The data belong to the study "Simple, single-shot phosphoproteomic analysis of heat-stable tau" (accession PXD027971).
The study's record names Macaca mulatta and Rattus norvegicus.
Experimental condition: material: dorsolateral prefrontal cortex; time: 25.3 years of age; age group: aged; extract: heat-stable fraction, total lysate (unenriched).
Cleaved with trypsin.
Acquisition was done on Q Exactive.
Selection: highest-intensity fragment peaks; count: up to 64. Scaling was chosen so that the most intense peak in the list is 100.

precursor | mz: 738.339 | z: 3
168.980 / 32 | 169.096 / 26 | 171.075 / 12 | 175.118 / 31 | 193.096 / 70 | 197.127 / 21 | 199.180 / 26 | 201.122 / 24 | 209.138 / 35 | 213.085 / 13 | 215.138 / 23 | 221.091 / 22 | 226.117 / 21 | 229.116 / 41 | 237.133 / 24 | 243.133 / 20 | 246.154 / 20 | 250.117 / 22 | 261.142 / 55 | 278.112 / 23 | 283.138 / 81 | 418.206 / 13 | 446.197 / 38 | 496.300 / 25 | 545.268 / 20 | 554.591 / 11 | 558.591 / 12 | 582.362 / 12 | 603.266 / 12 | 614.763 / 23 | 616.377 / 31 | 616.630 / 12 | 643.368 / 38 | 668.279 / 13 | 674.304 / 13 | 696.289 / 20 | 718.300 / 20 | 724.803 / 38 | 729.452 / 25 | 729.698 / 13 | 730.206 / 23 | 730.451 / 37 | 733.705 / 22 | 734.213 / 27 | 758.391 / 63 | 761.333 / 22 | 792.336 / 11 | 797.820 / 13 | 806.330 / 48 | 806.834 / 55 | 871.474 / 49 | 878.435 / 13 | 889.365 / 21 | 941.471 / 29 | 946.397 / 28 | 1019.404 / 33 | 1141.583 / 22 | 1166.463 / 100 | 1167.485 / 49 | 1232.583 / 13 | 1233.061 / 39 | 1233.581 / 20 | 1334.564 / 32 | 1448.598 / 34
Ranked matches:
1. GYGPDGHFGMFPANYVELIE - probable
Monoisotopic mass: 2211.9935 Da
Intensity explained: 36%
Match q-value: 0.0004
Observed mass: 2211.995 Da
Interpreted peaks: 193.096 a2, 221.091 b2, 243.133 y2-H2O, 250.117 a3, 261.142 y2, 278.112 b3, 283.138 int PAN, 545.268 int PANYV, 724.803 b14++, 797.820 b15-NH3++, 806.330 b15++, 806.834 b15++ iso1, 1019.404 b10, 1166.463 b11, 1334.564 b13, 1448.598 b14